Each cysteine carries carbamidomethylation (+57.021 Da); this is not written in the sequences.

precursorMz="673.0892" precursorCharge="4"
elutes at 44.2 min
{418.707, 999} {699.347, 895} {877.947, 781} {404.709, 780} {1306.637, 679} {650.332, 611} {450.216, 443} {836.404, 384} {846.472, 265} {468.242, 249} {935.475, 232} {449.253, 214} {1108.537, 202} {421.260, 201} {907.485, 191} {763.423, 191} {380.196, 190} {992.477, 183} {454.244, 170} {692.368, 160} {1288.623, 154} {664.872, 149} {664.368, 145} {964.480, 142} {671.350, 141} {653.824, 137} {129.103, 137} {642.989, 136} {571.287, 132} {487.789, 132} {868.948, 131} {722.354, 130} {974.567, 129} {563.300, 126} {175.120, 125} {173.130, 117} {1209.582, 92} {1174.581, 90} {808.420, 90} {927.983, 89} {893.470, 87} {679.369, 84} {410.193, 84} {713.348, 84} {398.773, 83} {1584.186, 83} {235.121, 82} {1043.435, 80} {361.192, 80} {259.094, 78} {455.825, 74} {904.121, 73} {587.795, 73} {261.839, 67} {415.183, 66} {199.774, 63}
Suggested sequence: DDRLAQHVPTLHPTSEELSIGSMR
ID confidence: confident
Formula: C113H185N35O39S; Precursor error: -0.5 ppm; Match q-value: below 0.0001; Protein: small monomeric GTPase (LOC113500780, A0A7E5WA03); Protein positions: 42-65; Neutral mass: 2688.328 Da
Peak identities: 175.120 (y1), 450.216 (y4), 563.300 (y5), 650.332 (y6), 763.423 (y7), 1108.537 (y10), 1209.582 (y11), 1306.637 (y12), 653.824 (y12++), 722.354 (y13++), 877.947 (y16++), 571.287 (b5), 699.347 (b6), 836.404 (b7), 418.707 (b7++), 935.475 (b8), 468.242 (b8++), 692.368 (b12++), 642.989 (b17+++), 1288.623 (y12-H2O), 713.348 (y13-H2O++), 868.948 (y16-H2O++), 410.193 (b7-NH3++), 671.350 (a6), 907.485 (a8), 235.121 (int. HP), 259.094 (int. EE), 415.183 (int. PTSE), 449.253 (int. PTLH)

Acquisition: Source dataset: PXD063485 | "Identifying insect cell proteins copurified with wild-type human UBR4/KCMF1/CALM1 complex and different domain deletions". Sample: Trichoplusia ni. Sample details: strain: High Five cells; material: purified recombinant human UBR4/KCMF1/CALM1 complex with copurified insect proteins; extract: HisTrap affinity and size-exclusion purification. Protein cleavage by trypsin. Fragment spectra were generated by HCD and measured on Orbitrap Exploris 480.